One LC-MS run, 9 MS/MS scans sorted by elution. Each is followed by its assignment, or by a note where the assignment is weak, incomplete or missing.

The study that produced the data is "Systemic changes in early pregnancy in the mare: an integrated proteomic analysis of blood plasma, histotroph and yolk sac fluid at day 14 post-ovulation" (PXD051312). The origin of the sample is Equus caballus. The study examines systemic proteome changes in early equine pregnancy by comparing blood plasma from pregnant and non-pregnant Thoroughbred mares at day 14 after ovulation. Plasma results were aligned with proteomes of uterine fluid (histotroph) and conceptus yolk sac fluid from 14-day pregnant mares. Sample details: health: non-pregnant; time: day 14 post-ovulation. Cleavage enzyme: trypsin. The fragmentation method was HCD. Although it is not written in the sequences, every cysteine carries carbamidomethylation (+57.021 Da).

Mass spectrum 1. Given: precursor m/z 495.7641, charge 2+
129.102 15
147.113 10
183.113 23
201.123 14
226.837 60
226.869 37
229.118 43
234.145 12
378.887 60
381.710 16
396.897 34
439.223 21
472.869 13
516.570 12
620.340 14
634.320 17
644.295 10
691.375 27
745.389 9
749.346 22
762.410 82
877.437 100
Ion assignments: y8 at 877.437; y7 at 762.410; b2 at 229.118; y6 at 691.375; y8²⁺ at 439.223; y7²⁺ at 381.710; y1-H2O at 129.102; a2 at 201.123; y5 at 620.340; y2 at 234.145; y1 at 147.113; y7-NH3 at 745.389
Leading candidate: IDAATRESK
ID confidence: secure

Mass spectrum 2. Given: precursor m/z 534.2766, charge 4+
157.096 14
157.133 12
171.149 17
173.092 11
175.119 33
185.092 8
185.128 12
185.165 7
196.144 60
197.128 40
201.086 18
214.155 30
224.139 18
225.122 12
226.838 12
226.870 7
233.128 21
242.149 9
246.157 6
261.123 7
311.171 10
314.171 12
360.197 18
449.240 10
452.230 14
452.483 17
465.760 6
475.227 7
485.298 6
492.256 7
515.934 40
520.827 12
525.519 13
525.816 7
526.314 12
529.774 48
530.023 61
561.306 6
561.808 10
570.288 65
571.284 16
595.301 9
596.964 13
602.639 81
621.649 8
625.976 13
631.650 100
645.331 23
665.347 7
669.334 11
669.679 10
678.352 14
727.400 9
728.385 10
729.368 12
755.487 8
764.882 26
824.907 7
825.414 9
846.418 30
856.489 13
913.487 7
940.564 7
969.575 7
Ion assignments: y16³⁺ at 631.650; y15³⁺ at 602.639; y14³⁺ at 570.288; p-NH3⁴⁺ at 530.023; p-H2O⁴⁺ at 529.774; y13³⁺ at 515.934; y1 at 175.119; y14-NH3²⁺ at 846.418; a2 at 214.155; y13-NH3²⁺ at 764.882; int(PY-CO) at 233.128; int(AE) at 201.086; y3 at 360.197; b2-H2O at 224.139; y15⁴⁺+i at 452.483; b5-H2O at 571.284; y15⁴⁺ at 452.230; int(SP-CO) at 157.096; y12-NH3²⁺ at 729.368; b2-NH3 at 225.122; y17³⁺ at 669.334; int(AE-CO) at 173.092; b3-H2O at 311.171; y11³⁺ at 449.240; y10²⁺ at 595.301; b2 at 242.149; int(SP) at 185.092; y4 at 475.227; int(PY) at 261.123; y12³⁺ at 492.256; y8-NH3 at 913.487; y2 at 246.157; y8²⁺ at 465.760
Leading candidate: QLSPYAERMQSVLRDNAR
ID confidence: secure

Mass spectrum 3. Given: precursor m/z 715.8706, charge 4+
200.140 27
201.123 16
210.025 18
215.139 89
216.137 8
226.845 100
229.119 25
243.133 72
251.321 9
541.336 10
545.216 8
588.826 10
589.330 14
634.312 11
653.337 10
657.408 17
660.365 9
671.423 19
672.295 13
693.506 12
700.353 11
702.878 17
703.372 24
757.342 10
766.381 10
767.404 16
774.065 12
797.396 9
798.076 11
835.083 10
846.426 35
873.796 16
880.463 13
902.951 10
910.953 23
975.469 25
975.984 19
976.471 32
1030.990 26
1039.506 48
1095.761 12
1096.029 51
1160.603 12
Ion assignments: a2 at 215.139; b2 at 243.133; y20²⁺ at 1096.029; y19²⁺ at 1039.506; y16²⁺ at 846.426; int(AK) at 200.140; y19-NH3²⁺ at 1030.990; int(EV) at 229.119; y18²⁺ at 975.469; y17²⁺ at 910.953; y13²⁺ at 702.878; y14²⁺ at 767.404; int(EV-CO) at 201.123; y11²⁺+i at 589.330; y12²⁺ at 653.337; y11²⁺ at 588.826; y22³⁺ at 797.396
Leading candidate: LEVEAKIQEEGTEVELTGRGSSEITR
ID confidence: probable

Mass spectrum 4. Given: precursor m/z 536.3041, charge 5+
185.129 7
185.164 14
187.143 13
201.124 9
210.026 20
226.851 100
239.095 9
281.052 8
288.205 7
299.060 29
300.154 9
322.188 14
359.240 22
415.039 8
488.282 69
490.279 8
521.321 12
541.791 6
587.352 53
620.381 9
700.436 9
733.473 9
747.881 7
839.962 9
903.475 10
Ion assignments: y4 at 488.282; y5 at 587.352; y3 at 359.240; b3 at 322.188; b5 at 521.321; int(VEA) at 300.154; b7 at 733.473; y6 at 700.436; y2 at 288.205; b2 at 185.129
Leading candidate: ALHKAVLTIDEKGTEAAGATIVEAIR
ID confidence: probable

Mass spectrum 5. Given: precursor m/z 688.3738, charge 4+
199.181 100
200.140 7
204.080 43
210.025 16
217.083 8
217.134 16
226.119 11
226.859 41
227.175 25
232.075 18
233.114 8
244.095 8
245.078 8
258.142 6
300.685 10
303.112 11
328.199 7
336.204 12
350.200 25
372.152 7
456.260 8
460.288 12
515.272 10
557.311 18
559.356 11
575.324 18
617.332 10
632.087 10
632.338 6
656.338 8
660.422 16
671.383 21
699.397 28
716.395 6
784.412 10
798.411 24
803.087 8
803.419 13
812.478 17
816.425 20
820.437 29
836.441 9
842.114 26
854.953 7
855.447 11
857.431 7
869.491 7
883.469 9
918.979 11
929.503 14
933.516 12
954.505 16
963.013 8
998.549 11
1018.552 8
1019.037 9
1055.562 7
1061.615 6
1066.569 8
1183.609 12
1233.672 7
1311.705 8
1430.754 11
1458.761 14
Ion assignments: a2 at 199.181; int(PFNRIA) at 699.397; y24³⁺ at 842.114; b2 at 227.175; y9-H2O at 798.411; y9 at 816.425; y10 at 929.503; int(PFNR) at 515.272; y6 at 617.332; int(GEG) at 244.095; y11 at 1066.569; y2 at 233.114; int(AKQ) at 328.199; int(GEGQ) at 372.152
Leading candidate: IIPFNRIAIGEGQQFHLGAAKQAGDV
ID confidence: uncertain

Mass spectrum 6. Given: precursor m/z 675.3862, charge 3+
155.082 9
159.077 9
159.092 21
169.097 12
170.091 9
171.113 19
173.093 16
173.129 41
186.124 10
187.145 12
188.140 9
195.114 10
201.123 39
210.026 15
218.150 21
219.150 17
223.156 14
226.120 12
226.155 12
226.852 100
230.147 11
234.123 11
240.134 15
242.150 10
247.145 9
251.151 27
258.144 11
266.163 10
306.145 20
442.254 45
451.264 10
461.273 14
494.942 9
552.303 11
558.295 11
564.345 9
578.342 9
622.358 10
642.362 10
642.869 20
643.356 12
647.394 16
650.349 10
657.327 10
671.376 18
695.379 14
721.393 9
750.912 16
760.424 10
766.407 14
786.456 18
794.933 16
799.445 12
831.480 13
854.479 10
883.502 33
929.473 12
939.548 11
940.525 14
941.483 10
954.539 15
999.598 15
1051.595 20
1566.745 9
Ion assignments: nothing assigned
Leading candidate: unidentified

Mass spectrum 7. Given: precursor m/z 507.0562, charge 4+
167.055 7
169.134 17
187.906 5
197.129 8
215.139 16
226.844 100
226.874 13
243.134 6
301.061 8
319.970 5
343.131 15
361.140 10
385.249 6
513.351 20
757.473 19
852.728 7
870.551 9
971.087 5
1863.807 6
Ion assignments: y4 at 513.351; y6 at 757.473; a2 at 215.139; y7 at 870.551; b2 at 243.134
Leading candidate: LEMTKIQPTLLMIPRIK
ID confidence: probable

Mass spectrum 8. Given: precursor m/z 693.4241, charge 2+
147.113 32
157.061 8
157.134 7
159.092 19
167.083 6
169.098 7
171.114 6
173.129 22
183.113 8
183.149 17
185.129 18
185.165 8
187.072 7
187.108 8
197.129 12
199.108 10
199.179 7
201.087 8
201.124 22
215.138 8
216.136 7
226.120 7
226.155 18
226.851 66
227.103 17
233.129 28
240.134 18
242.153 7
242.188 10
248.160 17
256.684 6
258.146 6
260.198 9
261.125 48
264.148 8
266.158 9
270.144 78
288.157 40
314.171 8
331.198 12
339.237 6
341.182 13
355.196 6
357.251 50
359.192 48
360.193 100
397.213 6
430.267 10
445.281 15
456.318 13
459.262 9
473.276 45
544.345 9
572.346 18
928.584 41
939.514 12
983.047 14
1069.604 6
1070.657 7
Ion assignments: int(VPY) at 360.193; b3-H2O at 270.144; y3 at 357.251; b4 at 359.192; int(PYVI) at 473.276; y8 at 928.584; b3 at 288.157; y1 at 147.113; int(PYVIV) at 572.346; y4 at 456.318; b4-H2O at 341.182; a4 at 331.198; y2-H2O at 242.188; int(VPYV) at 459.262; y2 at 260.198; b2-H2O at 157.061; y3-H2O at 339.237
Leading candidate: SSLAVPYVIVPLK
ID confidence: probable

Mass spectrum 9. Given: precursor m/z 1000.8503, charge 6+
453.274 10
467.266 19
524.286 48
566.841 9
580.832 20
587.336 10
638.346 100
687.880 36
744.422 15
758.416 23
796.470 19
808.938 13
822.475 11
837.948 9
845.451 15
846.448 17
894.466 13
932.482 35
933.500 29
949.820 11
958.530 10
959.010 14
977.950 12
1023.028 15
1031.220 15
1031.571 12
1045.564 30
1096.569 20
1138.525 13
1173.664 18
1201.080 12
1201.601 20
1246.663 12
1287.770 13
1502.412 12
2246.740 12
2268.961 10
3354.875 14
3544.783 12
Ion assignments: nothing assigned
Leading candidate: not identified